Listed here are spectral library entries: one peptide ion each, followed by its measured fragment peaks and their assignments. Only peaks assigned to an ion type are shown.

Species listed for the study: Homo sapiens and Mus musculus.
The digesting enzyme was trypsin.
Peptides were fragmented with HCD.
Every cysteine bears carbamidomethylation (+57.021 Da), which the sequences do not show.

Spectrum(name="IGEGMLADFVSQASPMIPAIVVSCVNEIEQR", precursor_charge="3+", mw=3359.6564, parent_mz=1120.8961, masses=[101.07, 120.08, 141.10, 143.12, 169.10, 175.12, 201.11, 229.10, 282.18, 303.18, 342.18, 381.25, 432.22, 480.32, 545.31, 788.39, 807.41, 887.46, 934.44, 1033.50, 1047.49, 1134.52, 1233.59, 1248.60, 1319.61, 1332.66, 1388.66, 1406.66, 1613.84], heights=[17.36, 32.30, 17.64, 13.23, 70.90, 33.94, 15.21, 39.50, 77.59, 34.96, 23.24, 55.22, 32.93, 13.13, 23.57, 50.49, 15.25, 27.61, 14.38, 25.66, 50.34, 100.00, 75.98, 14.90, 15.41, 51.07, 27.17, 25.54, 92.14], label=["imm Q", "imm F", "int. PA-CO", "a2+", "int. PA", "y1+", "int. PM-CO", "int. PM", "int. IPA", "y2+", "int. PMI", "int. PAIV", "y3+", "int. PAIVV", "y4+", "y6+", "y14++", "y7+", "b9+", "b10+", "y8+", "y9+", "y10+", "b12+", "b13+", "y11+", "b14-H2O+", "b14+", "y14+"])
Estimated probability: 99%

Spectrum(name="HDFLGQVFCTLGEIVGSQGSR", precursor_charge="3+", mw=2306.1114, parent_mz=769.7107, masses=[101.07, 102.06, 110.07, 120.08, 133.04, 143.12, 171.11, 175.12, 185.16, 186.09, 187.07, 187.14, 197.13, 213.16, 215.14, 228.13, 253.09, 261.16, 272.16, 319.17, 399.20, 400.16, 447.23, 472.74, 513.25, 534.26, 570.27, 573.27, 591.29, 690.35, 698.33, 797.39, 803.44, 932.48, 944.46, 971.48, 989.50, 1102.58, 1104.48, 1187.52, 1203.64, 1363.67, 1504.69], heights=[9.64, 9.59, 19.09, 82.32, 12.88, 8.82, 6.61, 15.65, 7.22, 4.88, 7.76, 7.13, 5.94, 7.97, 9.47, 4.90, 6.70, 4.59, 5.05, 14.12, 13.10, 5.96, 8.37, 8.78, 10.31, 23.21, 6.85, 5.13, 100.00, 80.47, 42.24, 54.64, 29.03, 15.83, 25.05, 5.50, 70.41, 11.00, 9.08, 12.71, 8.07, 6.03, 14.50], label=["imm Q", "imm E", "imm H", "imm F", "imm C(cam)", "int. LG-CO", "int. LG", "y1+", "int. IV-CO", "int. GQ", "int. GE", "int. TL-CO", "int. TL-H2O", "int. IV", "int. TL", "int. QV", "b2+", "int. FL", "int. TLG", "y3+", "b7++", "b3+", "y4+", "b8++", "b4+", "y5+", "b5+", "y6-H2O+", "y6+", "y7+", "b6+", "b7+", "y8+", "y9+", "b8+", "y10-H2O+", "y10+", "y11+", "b9+", "b10-H2O+", "y12+", "y13+", "b13+"])
Estimated probability: 99%

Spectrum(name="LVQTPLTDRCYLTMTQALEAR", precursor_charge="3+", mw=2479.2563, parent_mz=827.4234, masses=[101.07, 102.06, 104.05, 136.08, 158.09, 175.12, 181.10, 185.16, 197.13, 199.11, 202.12, 212.10, 213.16, 215.14, 228.13, 230.11, 243.13, 246.16, 341.22, 375.20, 442.26, 488.28, 559.32, 687.37, 788.43, 806.90, 919.46, 1020.01, 1020.51, 1070.52, 1126.05, 1134.55], heights=[47.73, 9.14, 5.62, 34.84, 9.30, 29.86, 12.23, 100.00, 11.11, 11.18, 11.05, 31.25, 37.57, 10.10, 14.79, 27.71, 9.23, 38.50, 30.22, 13.10, 10.34, 11.73, 18.33, 12.19, 24.21, 10.49, 15.64, 45.31, 64.40, 17.20, 9.84, 17.09], label=["imm Q", "imm E", "imm M", "imm Y", "y1-NH3+", "y1+", "int. TP-H2O", "a2+", "int. LT-H2O", "int. TP", "int. QT-CO", "int. QT-H2O", "b2+", "int. LT", "int. VQ", "int. QT", "int. LE", "y2+", "b3+", "y3+", "b4+", "y4+", "y5+", "y6+", "y7+", "y13++", "y8+", "y17++", "y9+", "y18++", "y19-NH3++", "y19++"])
Estimated probability: 99%

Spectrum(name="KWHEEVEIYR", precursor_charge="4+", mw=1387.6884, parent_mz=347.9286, masses=[102.06, 110.07, 112.09, 136.08, 157.11, 158.09, 159.09, 175.12, 201.12, 229.12, 241.08, 259.09, 267.11, 282.63, 291.15, 321.15, 324.15, 338.18, 355.67, 378.14, 396.15, 405.20, 434.23, 435.21, 451.27, 453.19, 469.72, 562.30, 564.26, 581.28, 682.33, 692.31, 693.30, 710.32, 809.39], heights=[33.86, 9.83, 3.32, 37.52, 2.07, 9.94, 2.16, 43.14, 1.96, 2.27, 2.58, 2.89, 6.26, 2.49, 2.27, 14.25, 9.25, 100.00, 12.70, 3.89, 4.49, 6.00, 2.49, 2.80, 15.30, 2.80, 2.50, 7.76, 2.09, 3.67, 1.94, 3.45, 4.73, 11.78, 3.52], label=["imm E", "imm H", "imm R-NH3", "imm Y", "y1-H2O+", "b2++", "imm W", "y1+", "int. EV-CO", "int. EV", "int. EE-H2O", "int. EE", "int. HE", "b4-NH3++", "b4++", "y2-NH3+", "int. WH", "y2+", "b5++", "int. HEE-H2O", "int. HEE", "b6++", "b3-H2O+", "b3-NH3+", "y3+", "int. WHE", "b7++", "y4-H2O+", "b4-NH3+", "b4+", "a5+", "b5-H2O+", "b5-NH3+", "b5+", "b6+"])
Estimated probability: 99%

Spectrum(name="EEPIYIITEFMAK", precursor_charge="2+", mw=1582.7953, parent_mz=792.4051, masses=[102.06, 104.05, 120.08, 129.10, 130.09, 136.08, 147.11, 183.15, 187.14, 197.13, 200.14, 201.12, 211.14, 215.14, 218.15, 231.10, 241.08, 249.16, 259.09, 277.12, 277.15, 338.13, 349.19, 356.15, 374.21, 378.17, 451.22, 487.29, 491.25, 496.26, 614.28, 625.30, 726.35, 839.43, 952.52, 1115.58, 1228.67, 1325.72], heights=[11.69, 6.13, 39.72, 19.41, 7.46, 28.71, 13.23, 100.00, 5.90, 6.25, 5.27, 7.81, 49.19, 8.80, 8.65, 23.56, 12.37, 10.25, 24.63, 4.90, 7.75, 15.52, 10.13, 6.54, 29.03, 10.33, 15.99, 11.82, 5.14, 15.59, 5.26, 8.06, 24.84, 45.00, 32.40, 53.17, 7.57, 8.64], label=["a1+", "imm M", "imm F", "y1-H2O+", "y1-NH3+", "imm Y", "y1+", "int. PI-CO", "int. IT-CO", "int. IT-H2O", "y2-H2O+", "y2-NH3+", "int. PI", "int. IT", "y2+", "a2+", "b2-H2O+", "int. IY-CO", "b2+", "int. EF", "int. IY", "b3-H2O+", "y3+", "b3+", "int. PIY", "int. TEF", "b4-H2O+", "int. PIYI", "int. ITEF", "y4+", "b5-H2O+", "y5+", "y6+", "y7+", "y8+", "y9+", "y10+", "y11+"])
Estimated probability: 99%